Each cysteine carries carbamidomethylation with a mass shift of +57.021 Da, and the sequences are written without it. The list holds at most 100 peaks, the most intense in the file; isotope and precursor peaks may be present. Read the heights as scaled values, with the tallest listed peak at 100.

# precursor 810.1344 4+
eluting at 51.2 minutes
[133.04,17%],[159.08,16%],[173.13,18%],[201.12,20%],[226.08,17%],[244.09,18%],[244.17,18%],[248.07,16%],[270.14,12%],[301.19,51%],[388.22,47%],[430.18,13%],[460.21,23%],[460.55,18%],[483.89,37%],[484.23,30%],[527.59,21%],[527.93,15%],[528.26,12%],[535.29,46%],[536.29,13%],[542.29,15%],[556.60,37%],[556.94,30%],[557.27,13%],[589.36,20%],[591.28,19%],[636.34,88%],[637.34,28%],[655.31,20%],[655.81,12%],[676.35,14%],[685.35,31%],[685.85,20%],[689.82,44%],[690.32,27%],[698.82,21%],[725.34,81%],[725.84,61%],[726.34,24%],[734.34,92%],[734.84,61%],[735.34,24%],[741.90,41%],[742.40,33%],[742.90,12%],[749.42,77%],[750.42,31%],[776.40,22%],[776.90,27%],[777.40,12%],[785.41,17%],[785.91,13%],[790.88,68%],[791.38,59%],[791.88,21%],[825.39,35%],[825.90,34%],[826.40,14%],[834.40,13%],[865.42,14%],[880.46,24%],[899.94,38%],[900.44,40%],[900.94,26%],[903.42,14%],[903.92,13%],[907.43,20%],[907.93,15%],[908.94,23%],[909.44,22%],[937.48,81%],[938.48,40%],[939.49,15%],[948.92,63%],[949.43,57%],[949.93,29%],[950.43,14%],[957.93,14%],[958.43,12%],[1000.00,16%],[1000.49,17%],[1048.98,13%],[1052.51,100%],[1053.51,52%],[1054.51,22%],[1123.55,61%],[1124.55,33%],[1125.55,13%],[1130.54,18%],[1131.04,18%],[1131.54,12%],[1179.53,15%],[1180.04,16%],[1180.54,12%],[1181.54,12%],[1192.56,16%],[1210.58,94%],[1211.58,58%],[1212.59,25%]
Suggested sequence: RYRLPS(ph)NVDQSALSCSLSADGMLTFSGPK
Chance of being right: 0.95
Chemical formula: C134H218N39O48PS2
Monoisotopic mass: 3236.4995 Da
Intensity explained: 86%
Bond coverage: 19 of 28
Protein match: Alpha-crystallin A chain (CRYAA, P02470)
Location: 117-145
Species: Bos taurus
Measured neutral mass: 3236.508 Da
Order not shown by the fragments: R1-L4, P5-D9, C15-S16, P28-K29
Peak assignments: [(244.17, "y2"), (301.19, "y3"), (388.22, "y4"), (535.29, "y5"), (636.34, "y6"), (749.42, "y7"), (880.46, "y8"), (937.48, "y9"), (1052.51, "y10"), (1123.55, "y11"), (1210.58, "y12"), (589.36, "b4"), (1181.54, "b9"), (591.28, "b9²⁺"), (655.31, "b10²⁺"), (698.82, "b11²⁺"), (734.34, "b12²⁺"), (790.88, "b13²⁺"), (527.59, "b13³⁺"), (834.40, "b14²⁺"), (556.60, "b14³⁺"), (957.93, "b16²⁺"), (1179.53, "b21²⁺"), (1192.56, "y12-H2O"), (542.29, "b9-H3PO4²⁺"), (689.82, "b11-H2O²⁺"), (685.35, "b12-H3PO4²⁺"), (725.34, "b12-H2O²⁺"), (741.90, "b13-H3PO4²⁺"), (785.41, "b14-H3PO4²⁺"), (825.39, "b14-H2O²⁺"), (865.42, "b15-H3PO4²⁺"), (908.94, "b16-H3PO4²⁺"), (948.92, "b16-H2O²⁺"), (1048.98, "b18-H2O²⁺"), (1130.54, "b21-H3PO4²⁺"), (159.08, "int(SA)"), (173.13, "int(LS-CO)"), (201.12, "int(LS)"), (244.09, "int(DQ)"), (248.07, "int(SC)"), (133.04, "C(cam) immonium"), (527.93, "b13³⁺ M+1"), (528.26, "b13³⁺ M+2"), (536.29, "y5 M+1"), (556.94, "b14³⁺ M+1"), (557.27, "b14³⁺ M+2"), (637.34, "y6 M+1"), (655.81, "b10²⁺ M+1"), (685.85, "b12-H3PO4²⁺ M+1"), (690.32, "b11-H2O²⁺ M+1"), (725.84, "b12-H2O²⁺ M+1"), (726.34, "b12-H2O²⁺ M+2"), (734.84, "b12²⁺ M+1"), (735.34, "b12²⁺ M+2"), (742.40, "b13-H3PO4²⁺ M+1"), (742.90, "b13-H3PO4²⁺ M+2"), (750.42, "y7 M+1"), (785.91, "b14-H3PO4²⁺ M+1"), (791.38, "b13²⁺ M+1"), (791.88, "b13²⁺ M+2"), (825.90, "b14-H2O²⁺ M+1"), (826.40, "b14-H2O²⁺ M+2"), (909.44, "b16-H3PO4²⁺ M+1"), (938.48, "y9 M+1"), (939.49, "y9 M+2"), (949.43, "b16-H2O²⁺ M+1"), (949.93, "b16-H2O²⁺ M+2"), (950.43, "b16-H2O²⁺ M+3"), (958.43, "b16²⁺ M+1"), (1053.51, "y10 M+1"), (1054.51, "y10 M+2"), (1124.55, "y11 M+1"), (1125.55, "y11 M+2"), (1131.04, "b21-H3PO4²⁺ M+1"), (1131.54, "b21-H3PO4²⁺ M+2"), (1180.04, "b21²⁺ M+1"), (1180.54, "b21²⁺ M+2"), (1211.58, "y12 M+1"), (1212.59, "y12 M+2")]

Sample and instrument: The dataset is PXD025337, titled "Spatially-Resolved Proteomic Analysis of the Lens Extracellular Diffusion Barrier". Sample: Bos taurus. Experimental condition: material: lens cortex (laser capture microdissected). Peptides were generated by digestion with trypsin. Fragmentation: HCD; instrument: Q Exactive Plus.